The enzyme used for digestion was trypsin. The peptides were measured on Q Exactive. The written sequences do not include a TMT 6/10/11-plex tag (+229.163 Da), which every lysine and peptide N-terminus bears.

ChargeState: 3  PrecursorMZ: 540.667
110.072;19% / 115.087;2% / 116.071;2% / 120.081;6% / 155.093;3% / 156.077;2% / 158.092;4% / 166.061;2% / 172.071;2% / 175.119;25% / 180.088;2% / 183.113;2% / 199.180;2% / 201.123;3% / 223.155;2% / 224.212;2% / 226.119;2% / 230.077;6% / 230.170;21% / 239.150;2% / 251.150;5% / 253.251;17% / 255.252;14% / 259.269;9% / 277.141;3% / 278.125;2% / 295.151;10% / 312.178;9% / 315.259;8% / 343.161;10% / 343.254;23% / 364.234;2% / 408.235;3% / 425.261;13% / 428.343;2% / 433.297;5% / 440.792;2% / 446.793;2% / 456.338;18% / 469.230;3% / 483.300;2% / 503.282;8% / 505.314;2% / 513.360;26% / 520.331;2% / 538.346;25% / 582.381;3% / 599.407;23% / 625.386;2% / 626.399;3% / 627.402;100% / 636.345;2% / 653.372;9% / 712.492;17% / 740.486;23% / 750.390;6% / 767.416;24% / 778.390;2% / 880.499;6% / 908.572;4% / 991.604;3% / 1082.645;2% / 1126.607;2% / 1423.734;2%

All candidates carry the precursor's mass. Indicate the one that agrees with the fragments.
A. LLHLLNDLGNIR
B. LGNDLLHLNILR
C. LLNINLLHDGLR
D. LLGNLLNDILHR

The peptide is LLGNLLNDILHR (D).

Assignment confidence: high
Peak labels:
b4+ 627.402
b3+ 513.360
y4+ 538.346
y1+ 175.119
y6+ 767.416
b5+ 740.486
a4+ 599.407
b1+ 343.254
intact tag 230.170
immonium H 110.072
b2+ 456.338
a5+ 712.492
y3+ 425.261
y2-NH3+ 295.151
internal LND 343.161
y5+ 653.372
y2+ 312.178
a1+ 315.259
y6-NH3+ 750.390
y7+ 880.499
internal ND 230.077
internal LH 251.150
y1-NH3+ 158.092
y3-NH3+ 408.235
b8+ 1082.645
a2+ 428.343
internal ILH 364.234
internal GN 172.071
internal LH-CO 223.155
y5-NH3+ 636.345